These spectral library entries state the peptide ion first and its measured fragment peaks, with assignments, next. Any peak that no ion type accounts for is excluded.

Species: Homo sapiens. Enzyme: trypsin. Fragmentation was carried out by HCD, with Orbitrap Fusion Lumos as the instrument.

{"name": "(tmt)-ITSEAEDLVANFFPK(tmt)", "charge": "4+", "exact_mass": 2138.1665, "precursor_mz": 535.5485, "mz": [473.330, 120.081, 975.484, 660.377, 731.415, 376.277, 237.168, 1088.567, 230.170, 620.398, 531.335, 343.255, 444.303, 957.479, 860.455, 513.324, 632.383, 333.156, 316.115, 201.123, 186.087, 245.077, 285.156, 227.066, 201.087, 234.124, 767.466, 315.260, 229.118, 642.365, 881.510, 952.545, 1187.636, 703.420, 328.187, 1070.556, 262.119, 432.225, 713.402, 171.113], "intensity": [100, 48, 39, 31, 20, 18, 15, 12, 9, 8, 7, 6, 5, 5, 5, 5, 5, 4, 4, 4, 4, 4, 3, 3, 3, 3, 2, 2, 2, 2, 2, 2, 2, 2, 2, 2, 2, 2, 1, 1], "annotation": ["y2", "F immonium", "b7", "b4", "b5", "y1", "y2++", "b8", "intact tag", "y3", "b3", "b1", "b2", "b7-H2O", "b6", "b3-H2O", "a4", "int(ANF)", "int(AED)", "int(DL-CO)", "int(AN)", "int(ED)", "int(VAN)", "int(ED-H2O)", "int(EA)", "int(NF-CO)", "y4", "a1", "int(DL)", "b4-H2O", "y5", "y6", "b9", "a5", "int(DLV)", "b8-H2O", "int(NF)", "int(VANF)", "b5-H2O", "int(VA)"]}
Match confidence: 0.99

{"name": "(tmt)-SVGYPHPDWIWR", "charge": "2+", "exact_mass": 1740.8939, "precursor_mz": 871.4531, "mz": [660.361, 1106.551, 636.356, 473.292, 230.170, 608.360, 317.202, 1326.632, 541.778, 175.119, 1082.543, 416.271, 399.167, 388.276, 235.119, 1425.702, 344.171, 289.207, 862.450, 361.199, 634.812, 435.737, 855.417, 110.071, 691.362, 733.401, 159.092, 207.123, 1009.498, 447.200, 1269.623, 474.280, 484.256, 1089.526, 643.337, 1567.783, 1268.626, 775.386], "intensity": [100, 62, 61, 48, 48, 45, 40, 27, 26, 24, 24, 19, 19, 15, 12, 12, 12, 12, 11, 11, 10, 8, 8, 8, 7, 7, 7, 6, 6, 6, 6, 5, 5, 5, 5, 5, 5, 4], "annotation": ["y4", "y8", "b4", "b3", "intact tag", "a4", "b1", "y10", "b8++", "y1", "b8", "b2", "int(PDW)", "a2", "int(PH)", "y11", "y2-NH3", "a1", "parent-H2O++", "y2", "b9++", "b6++", "y6-NH3", "H immonium", "b10++", "b5", "W immonium", "int(PH-CO)", "y7", "int(PHPD)", "y9", "y3", "b7++", "y8-NH3", "y4-NH3", "b11", "b9", "y5"]}
Match confidence: 0.99